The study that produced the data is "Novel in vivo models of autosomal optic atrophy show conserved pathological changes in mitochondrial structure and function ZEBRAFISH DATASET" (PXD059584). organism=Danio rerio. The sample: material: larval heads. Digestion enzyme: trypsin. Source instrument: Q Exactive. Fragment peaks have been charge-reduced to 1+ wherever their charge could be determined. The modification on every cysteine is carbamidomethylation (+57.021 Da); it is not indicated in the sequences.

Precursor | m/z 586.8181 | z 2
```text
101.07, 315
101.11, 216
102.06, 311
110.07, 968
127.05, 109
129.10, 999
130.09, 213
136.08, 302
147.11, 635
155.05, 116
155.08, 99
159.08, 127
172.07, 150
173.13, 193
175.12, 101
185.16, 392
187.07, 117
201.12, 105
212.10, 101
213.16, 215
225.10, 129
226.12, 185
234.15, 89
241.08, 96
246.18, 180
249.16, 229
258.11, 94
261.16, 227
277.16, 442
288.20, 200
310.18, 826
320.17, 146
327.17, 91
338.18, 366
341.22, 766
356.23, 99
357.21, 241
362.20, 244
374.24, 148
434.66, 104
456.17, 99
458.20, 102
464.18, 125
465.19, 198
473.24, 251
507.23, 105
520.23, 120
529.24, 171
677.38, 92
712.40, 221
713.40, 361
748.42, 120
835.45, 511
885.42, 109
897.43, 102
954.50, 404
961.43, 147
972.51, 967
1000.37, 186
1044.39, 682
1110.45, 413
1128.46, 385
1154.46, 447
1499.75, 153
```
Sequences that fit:
#1 SLHSATTITNK (high)
Formula: C49H85N15O18 | Backbone bonds with an ion: 7 of 10 | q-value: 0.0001
Ion assignments:
y1: 147.11
y2: 261.16
y3: 362.20
y6: 677.38
y7: 748.42
y8: 835.45
y9: 972.51
b2: 201.12
b3: 338.18
y1-H2O: 129.10
y1-NH3: 130.09
y9-H2O: 954.50
b3-H2O: 320.17
a2: 173.13
K immonium: 101.11
H immonium: 110.07